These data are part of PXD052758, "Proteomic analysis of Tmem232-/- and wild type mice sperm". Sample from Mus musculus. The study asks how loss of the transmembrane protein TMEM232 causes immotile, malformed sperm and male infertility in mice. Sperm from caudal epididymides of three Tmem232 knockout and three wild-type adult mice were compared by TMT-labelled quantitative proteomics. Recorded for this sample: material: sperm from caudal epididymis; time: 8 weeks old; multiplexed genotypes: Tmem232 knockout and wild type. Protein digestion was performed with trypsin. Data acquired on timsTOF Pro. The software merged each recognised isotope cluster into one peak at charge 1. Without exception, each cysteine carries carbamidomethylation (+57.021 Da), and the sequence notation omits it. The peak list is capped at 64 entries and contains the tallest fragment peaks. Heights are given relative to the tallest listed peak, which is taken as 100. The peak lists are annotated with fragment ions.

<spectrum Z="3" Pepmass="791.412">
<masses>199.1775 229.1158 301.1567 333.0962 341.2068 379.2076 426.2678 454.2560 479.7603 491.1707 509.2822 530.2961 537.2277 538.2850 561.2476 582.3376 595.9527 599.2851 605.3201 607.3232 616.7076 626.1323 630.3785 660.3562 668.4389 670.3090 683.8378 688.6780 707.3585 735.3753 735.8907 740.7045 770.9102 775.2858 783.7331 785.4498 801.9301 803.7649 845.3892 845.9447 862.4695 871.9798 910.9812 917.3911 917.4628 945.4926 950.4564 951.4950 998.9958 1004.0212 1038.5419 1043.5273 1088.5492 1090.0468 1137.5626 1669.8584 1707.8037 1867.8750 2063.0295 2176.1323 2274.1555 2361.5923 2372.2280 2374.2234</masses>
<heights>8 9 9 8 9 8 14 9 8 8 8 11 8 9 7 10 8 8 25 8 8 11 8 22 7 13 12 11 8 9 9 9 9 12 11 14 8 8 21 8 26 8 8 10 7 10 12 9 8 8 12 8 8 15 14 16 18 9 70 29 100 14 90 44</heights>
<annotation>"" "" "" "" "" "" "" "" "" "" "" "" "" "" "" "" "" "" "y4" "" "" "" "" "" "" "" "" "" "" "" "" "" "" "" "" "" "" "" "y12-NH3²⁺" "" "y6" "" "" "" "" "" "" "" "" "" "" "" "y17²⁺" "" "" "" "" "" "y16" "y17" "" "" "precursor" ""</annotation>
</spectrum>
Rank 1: VPLGSVIKCMVYYKEPFWR, uncertain, 60%; anything else, uncertain, 40%
Observed mass: 2371.214 Da